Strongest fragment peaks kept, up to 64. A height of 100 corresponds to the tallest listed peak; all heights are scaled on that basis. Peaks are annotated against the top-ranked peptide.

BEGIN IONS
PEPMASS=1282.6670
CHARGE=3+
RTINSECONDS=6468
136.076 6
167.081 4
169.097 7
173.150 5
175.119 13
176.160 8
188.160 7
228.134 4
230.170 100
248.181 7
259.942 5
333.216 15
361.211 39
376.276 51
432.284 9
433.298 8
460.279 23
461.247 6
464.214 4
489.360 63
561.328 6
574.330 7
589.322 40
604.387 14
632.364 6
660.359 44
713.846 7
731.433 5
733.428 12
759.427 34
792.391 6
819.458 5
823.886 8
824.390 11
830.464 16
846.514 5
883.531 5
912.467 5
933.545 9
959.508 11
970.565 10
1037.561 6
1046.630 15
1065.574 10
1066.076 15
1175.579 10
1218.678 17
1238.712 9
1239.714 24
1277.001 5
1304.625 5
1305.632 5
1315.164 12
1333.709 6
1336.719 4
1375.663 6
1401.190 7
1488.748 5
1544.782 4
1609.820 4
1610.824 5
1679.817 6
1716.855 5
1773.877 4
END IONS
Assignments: 376.276 (y1), 489.360 (y2), 604.387 (y3), 733.428 (y4), 846.514 (y5), 933.545 (y6), 1046.630 (y7), 1218.678 (y9), 1333.709 (y10), 1609.820 (y12), 1065.574 (y14 2+), 361.211 (b1), 460.279 (b2), 589.322 (b3), 660.359 (b4), 759.427 (b5), 830.464 (b6), 959.508 (b7), 1175.579 (b9), 1304.625 (b10), 1375.663 (b11), 1488.748 (b12), 1716.855 (b14), 1037.561 (b15 2+), 333.216 (a1), 432.284 (a2), 561.328 (a3), 632.364 (a4), 731.433 (a5), 1277.001 (p-NH3 3+), 136.076 (Imm-Y), 230.170 (whole tag), 1066.076 (y14 2+ iso1), 1305.632 (b10 iso1), 1610.824 (y12 iso1)
Shortlist: {"(tmt)-MVEAVAETDEALLDK(tmt)YFEDGDLSIEDIK(tmt)": 0.99}
Formula: C162[13C]12H276N33[15N]3O58S | Mass error: +0.1 ppm | Explained intensity: 75% | Cleavages seen: 23 of 27 | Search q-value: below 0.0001 | From protein: Elongation factor G (fusA, Q31PV4) | Neutral mass: 3844.979 Da

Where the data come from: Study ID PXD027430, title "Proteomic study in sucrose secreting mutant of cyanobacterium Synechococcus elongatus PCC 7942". The biological source of the sample is Synechococcus elongatus PCC 7942 = FACHB-805. The digesting enzyme was trypsin. Mass spectrometer: Q Exactive HF.